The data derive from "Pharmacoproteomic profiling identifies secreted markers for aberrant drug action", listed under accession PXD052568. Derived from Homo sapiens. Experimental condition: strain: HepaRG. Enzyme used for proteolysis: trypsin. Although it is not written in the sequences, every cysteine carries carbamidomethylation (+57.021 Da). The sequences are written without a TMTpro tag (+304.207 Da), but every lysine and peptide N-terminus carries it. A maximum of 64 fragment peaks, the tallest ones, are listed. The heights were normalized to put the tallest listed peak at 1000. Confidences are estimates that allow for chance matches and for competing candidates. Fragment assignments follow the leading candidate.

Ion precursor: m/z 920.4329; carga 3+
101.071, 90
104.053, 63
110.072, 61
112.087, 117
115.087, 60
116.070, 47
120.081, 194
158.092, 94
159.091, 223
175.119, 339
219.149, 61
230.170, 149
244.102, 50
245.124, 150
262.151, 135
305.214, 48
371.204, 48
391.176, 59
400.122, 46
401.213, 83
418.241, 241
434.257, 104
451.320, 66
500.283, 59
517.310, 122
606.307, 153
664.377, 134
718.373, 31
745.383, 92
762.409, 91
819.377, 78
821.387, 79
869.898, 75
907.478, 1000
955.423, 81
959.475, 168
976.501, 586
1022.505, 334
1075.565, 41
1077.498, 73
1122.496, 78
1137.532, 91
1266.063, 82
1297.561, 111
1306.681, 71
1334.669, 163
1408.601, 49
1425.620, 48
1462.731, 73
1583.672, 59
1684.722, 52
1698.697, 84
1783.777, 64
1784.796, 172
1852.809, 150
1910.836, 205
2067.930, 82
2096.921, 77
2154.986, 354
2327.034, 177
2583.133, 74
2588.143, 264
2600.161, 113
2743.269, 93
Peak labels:
y1 +R 175.119
y2 +S 262.151
y4 +GV 418.241
y5 +V 517.310
y6 +F 664.377
y8 +GW 907.478
y9 +D 1022.505
y10 +D 1137.532
y11 +C 1297.561
y12 +Q 1425.620
y14 +MQ 1684.722
y15 +V 1783.777
y18^2 +RVD 1077.498
b1 +E 434.257
b3 +GD 606.307
b4 +R 762.409
b6 +VD 976.501
b7 +V 1075.565
b9 +MQ 1334.669
b10 +Q 1462.731
b13 +CDD 1852.809
b14^2 +G 955.423
y1-NH3 158.092
y2-NH3 245.124
y4-NH3 401.213
y5-NH3 500.283
y12-NH3 1408.601
b4-NH3 745.383
b6-NH3 959.475
a9 1306.681
internal DRV 371.204
internal GWF 391.176
immonium Q 101.071
immonium M 104.053
immonium R-NH3 112.087
immonium F 120.081
immonium W 159.091
intact tag 305.214
Proposed peptides:
- EGDRVDVMQQCDDGWFVGVSR: 99%
Mods: only the fixed ones | Chemical formula: C110[13C]7H180N32[15N]2O39S2 | Theoretical neutral mass: 2758.2764 Da | Error: +0.2 ppm | Matched intensity: 68% | Cleavages seen: 16 of 20 | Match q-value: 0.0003 | Source protein: Vinexin (SORBS3, O60504) | Location: 635-655 | Organism: Homo sapiens | Measured neutral mass: 2758.277 Da | Stretches of unproven order: G2-D3, V5-D6, M8-Q9, G18-V19